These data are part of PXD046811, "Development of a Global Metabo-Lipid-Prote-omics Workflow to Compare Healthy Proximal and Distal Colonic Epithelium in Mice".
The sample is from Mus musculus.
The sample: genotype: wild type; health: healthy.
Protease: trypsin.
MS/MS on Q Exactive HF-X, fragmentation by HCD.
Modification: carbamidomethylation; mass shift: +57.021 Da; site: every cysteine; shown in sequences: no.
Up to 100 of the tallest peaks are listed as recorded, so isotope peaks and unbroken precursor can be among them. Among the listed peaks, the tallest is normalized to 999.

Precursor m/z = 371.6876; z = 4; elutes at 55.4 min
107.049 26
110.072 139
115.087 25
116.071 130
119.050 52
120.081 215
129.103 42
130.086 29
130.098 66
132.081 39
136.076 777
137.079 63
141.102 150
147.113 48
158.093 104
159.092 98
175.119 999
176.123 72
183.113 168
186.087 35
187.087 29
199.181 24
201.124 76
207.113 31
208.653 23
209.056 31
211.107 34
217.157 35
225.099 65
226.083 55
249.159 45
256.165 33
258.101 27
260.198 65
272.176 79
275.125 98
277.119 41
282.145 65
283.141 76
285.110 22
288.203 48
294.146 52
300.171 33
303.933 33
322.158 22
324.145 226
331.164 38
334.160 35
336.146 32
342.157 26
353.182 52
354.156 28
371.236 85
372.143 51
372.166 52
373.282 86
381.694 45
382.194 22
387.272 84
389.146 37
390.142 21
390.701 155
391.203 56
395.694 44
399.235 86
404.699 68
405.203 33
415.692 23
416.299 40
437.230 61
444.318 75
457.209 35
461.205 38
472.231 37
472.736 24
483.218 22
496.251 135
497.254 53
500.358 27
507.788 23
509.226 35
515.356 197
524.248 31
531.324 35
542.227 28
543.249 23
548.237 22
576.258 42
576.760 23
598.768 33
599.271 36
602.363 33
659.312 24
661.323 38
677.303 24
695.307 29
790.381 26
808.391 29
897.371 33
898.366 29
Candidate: IWHHSFYNE(-h2o)LR, 90%
Modifications: dehydration on E9; Formula: C71H94N20O16; Monoisotopic mass: 1482.7157 Da; Measured neutral mass: 1482.721 Da; Residues the ladder does not order: I1-W2, H4-S5, Y7-N8
Matched peaks: immonium H (110.072), immonium F (120.081), immonium Y (136.076), immonium Y 13C (137.079), y1-NH3 (158.093), immonium W (159.092), y1 (175.119), y1 13C (176.123), internal HS (225.099), internal NE(-h2o) (226.083), a2 (272.176), internal HH (275.125), y2 (288.203), b2 (300.171), b5-H2O++ (322.158), internal WH (324.145), b5++ (331.164), internal HSF-H2O (354.156), internal HSF (372.166), internal YNE(-h2o) (389.146), b6-H2O++ (395.694), y3 (399.235), b6++ (404.699), b6++ 13C (405.203), b3 (437.230), internal WHH (461.205), y4-NH3 (496.251), y4-NH3 13C (497.254), internal HHSF (509.226), b8++ (543.249), internal WHHS (548.237), b9++ (598.768), b9++ 13C (599.271), y5-NH3 (659.312), b5 (661.323), b6-H2O (790.381), b6 (808.391)